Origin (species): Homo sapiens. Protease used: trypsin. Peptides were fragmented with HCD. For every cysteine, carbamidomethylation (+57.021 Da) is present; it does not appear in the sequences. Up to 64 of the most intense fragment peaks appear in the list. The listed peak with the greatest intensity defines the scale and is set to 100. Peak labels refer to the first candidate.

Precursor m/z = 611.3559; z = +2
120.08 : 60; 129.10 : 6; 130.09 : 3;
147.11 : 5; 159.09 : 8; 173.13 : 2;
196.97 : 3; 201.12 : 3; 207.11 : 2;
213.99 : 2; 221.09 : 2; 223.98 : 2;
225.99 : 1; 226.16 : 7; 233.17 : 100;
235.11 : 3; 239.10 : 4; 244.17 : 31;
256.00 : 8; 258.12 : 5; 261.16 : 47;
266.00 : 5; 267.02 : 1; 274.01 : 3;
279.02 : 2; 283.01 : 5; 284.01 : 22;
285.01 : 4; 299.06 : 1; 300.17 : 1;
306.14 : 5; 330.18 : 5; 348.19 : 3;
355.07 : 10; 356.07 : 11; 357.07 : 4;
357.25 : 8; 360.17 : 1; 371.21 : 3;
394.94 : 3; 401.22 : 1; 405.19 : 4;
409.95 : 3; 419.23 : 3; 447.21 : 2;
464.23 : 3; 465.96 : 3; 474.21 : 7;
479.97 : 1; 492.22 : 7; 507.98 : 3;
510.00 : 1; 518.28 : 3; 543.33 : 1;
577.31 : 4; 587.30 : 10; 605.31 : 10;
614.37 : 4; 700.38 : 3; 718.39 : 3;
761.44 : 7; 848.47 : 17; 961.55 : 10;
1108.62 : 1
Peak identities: y_1+ +K (147.11), y_2+ +P (244.17), y_3+ +L (357.25), y_4+ +W (543.33), y_5+ +A (614.37), y_6+ +F (761.44), y_7+ +S (848.47), y_8+ +I (961.55), y_9+ +F (1108.62), b_2+ +IF (261.16), y_1-H2O+ (129.10), y_1-NH3+ (130.09), y_2-H2O+ (226.16), a_2+ (233.17), IS-CO internal (173.13), IS internal (201.12), SF-CO internal (207.11), SF internal (235.11), AW internal (258.12), WL internal (300.17), SFA internal (306.14), FIS-H2O internal (330.18), FIS internal (348.19), AWL internal (371.21), FAW internal (405.19), ISFA internal (419.23), SFAW internal (492.22), FAWL internal (518.28), immonium F (120.08), immonium W (159.09)
ID: IFISFAWLPK [99%]
Modifications: none
Error: +1.2 ppm
Explained intensity: 71%
Species: Homo sapiens
Neutral mass: 1220.697 Da